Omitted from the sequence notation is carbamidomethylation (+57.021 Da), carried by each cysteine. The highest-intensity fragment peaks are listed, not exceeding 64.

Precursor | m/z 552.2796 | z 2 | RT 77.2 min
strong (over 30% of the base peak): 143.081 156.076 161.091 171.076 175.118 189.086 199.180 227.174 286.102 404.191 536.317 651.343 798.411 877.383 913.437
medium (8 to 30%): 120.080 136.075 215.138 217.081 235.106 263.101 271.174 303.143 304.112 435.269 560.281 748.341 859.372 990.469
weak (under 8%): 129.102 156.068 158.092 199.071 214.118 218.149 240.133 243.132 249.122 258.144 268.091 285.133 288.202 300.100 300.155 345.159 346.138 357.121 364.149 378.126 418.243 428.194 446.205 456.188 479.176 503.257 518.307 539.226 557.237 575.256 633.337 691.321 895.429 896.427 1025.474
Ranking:
1. ILEGMGVTFH	99%
Mods: none | Calculated monoisotopic mass: 1102.5481 Da | Matched intensity: 34% | Bonds covered: 9 of 9 | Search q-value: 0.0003 | Termini: one end was not made by the enzyme | Order not fixed by the main ion series: none
Explained peaks: 120.080: imm(F); 156.076: y1; 199.180: a2; 227.174: b2; 240.133: int(GVT-H2O); 258.144: int(GVT); 285.133: y2-H2O; 300.155: int(LEG); 303.143: y2; 345.159: int(GMGV); 404.191: y3; 503.257: y4; 560.281: y5; 691.321: y6; 748.341: y7; 859.372: y8-H2O; 877.383: y8; 990.469: y9

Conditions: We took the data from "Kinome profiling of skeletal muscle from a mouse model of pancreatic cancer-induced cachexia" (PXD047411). Organism of origin: Mus musculus. The sample: strain: C57BL/6J; material: quadriceps muscle; extract: multiplexed kinase inhibitor bead enrichment. The digesting enzyme was trypsin. Peptides were fragmented with HCD and the spectra were recorded on Q Exactive HF.